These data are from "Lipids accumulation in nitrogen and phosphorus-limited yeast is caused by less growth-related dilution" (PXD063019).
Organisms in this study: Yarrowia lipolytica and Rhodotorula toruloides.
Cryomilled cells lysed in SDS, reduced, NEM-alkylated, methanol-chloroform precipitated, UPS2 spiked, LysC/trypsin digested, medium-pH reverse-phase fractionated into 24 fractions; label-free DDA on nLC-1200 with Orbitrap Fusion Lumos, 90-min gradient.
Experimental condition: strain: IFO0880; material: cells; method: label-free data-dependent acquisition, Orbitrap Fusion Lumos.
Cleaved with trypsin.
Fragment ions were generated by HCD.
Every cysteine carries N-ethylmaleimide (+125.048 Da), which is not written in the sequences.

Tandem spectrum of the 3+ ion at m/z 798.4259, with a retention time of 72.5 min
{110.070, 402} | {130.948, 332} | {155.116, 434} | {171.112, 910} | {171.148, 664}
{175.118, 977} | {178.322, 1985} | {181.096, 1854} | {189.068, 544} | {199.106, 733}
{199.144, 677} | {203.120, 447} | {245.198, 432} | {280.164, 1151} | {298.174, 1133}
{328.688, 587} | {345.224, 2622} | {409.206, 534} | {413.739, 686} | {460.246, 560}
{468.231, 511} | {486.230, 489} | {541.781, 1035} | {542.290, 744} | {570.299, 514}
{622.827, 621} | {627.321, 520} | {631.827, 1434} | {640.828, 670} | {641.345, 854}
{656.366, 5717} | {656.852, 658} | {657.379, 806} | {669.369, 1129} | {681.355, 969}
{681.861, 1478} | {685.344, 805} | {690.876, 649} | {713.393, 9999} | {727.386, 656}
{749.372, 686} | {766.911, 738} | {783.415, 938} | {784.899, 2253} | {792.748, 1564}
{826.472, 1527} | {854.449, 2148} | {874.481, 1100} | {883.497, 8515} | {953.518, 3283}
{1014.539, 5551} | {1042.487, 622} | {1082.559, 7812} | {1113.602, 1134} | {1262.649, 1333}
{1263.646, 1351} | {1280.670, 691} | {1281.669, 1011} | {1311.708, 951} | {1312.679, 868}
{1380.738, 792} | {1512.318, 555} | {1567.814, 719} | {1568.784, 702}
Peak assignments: [(175.12, "y1"), (345.22, "y3"), (460.25, "y4"), (280.16, "y5^2+"), (656.37, "y6"), (328.69, "y6^2+"), (713.39, "y7"), (826.47, "y8"), (413.74, "y8^2+"), (883.50, "y9"), (1014.54, "y10"), (1113.60, "y11"), (1311.71, "y13"), (199.14, "b2"), (570.30, "b5"), (669.37, "b6"), (783.42, "b7"), (854.45, "b8"), (953.52, "b9"), (1082.56, "b10"), (541.78, "b10^2+"), (1280.67, "b12"), (640.83, "b12^2+"), (1567.81, "b15"), (542.29, "y5-NH3"), (1262.65, "b12-H2O"), (1263.65, "b12-NH3"), (631.83, "b12-H2O^2+"), (681.36, "b13-H2O^2+"), (681.86, "b13-NH3^2+"), (171.15, "a2"), (792.75, "precursor-NH3^3+"), (171.11, "int(VA)"), (181.10, "int(PT-H2O)"), (189.07, "int(MG)"), (199.11, "int(PT)"), (298.17, "int(PTV)"), (110.07, "Imm-H"), (1281.67, "b12 isotope")]
Match: VVAYHVNAVEPTVMGIGPVDGIR, almost certain
Mods: none
Precursor mass error: -0.6 ppm
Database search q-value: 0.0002
Measured neutral mass: 2392.256 Da
Order not fixed by the main ion series: A3-H5, P11-T12, G21-I22